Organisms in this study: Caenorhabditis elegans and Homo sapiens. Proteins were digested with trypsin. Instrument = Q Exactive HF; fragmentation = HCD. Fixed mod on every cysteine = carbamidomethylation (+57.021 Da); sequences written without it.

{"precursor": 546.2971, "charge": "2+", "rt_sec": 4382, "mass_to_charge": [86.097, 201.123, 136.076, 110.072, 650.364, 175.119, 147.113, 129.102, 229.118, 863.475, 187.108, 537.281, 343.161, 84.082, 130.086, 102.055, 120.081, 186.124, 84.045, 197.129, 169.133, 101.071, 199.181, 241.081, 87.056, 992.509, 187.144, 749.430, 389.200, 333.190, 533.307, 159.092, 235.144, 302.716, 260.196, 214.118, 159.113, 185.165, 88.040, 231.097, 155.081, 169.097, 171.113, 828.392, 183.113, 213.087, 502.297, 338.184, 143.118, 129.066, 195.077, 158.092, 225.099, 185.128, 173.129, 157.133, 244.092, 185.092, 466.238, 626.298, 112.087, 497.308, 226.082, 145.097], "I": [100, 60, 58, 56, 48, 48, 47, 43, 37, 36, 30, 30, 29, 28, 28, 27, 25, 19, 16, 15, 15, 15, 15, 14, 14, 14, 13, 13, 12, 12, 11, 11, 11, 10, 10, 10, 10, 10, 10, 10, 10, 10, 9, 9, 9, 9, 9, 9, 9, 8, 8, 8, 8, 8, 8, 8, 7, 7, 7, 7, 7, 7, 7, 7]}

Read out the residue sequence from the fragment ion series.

The precursor at m/z 546.2971 with charge 2+ has a neutral mass of 1090.580 Da.

From the C-terminus, the y series, with water plus one proton (19.018) as its origin:
y1 175.119: +156.101 = R
y2 338.184: +163.065 = Y
y3 466.238: +128.054 = Q
y4 537.281: +71.043 = A
y5 650.364: +113.083 = L/I
y6 749.430: +99.066 = V
y7 863.475: +114.045 = N
y8 992.509: +129.034 = E
From the final y ion to the full peptide (MH+): 99.08 = V

b series, N-terminal end first, starting from the mass of a proton (1.007):
b2 229.118: +228.111 = a gap that could be D + L/I, or E + V, or M + P
b3 343.161: +114.043 = N

Result: VENVLAQYR, 1090.577 Da (calculated). These steps cannot tell L from I.

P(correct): 0.99
Assignments: 175.12 y1, 338.18 y2, 466.24 y3, 537.28 y4, 650.36 y5, 749.43 y6, 863.48 y7, 992.51 y8, 229.12 b2, 343.16 b3, 158.09 y1-NH3, 201.12 a2, 157.13 internal LA-CO, 185.13 internal LA, 186.12 internal NV-CO, 214.12 internal NV, 226.08 internal EN-H2O, 244.09 internal EN, 84.05 E-H2O immonium, 86.10 L/I immonium, 87.06 N immonium, 101.07 Q immonium, 102.06 E immonium, 112.09 R-NH3 immonium, 136.08 Y immonium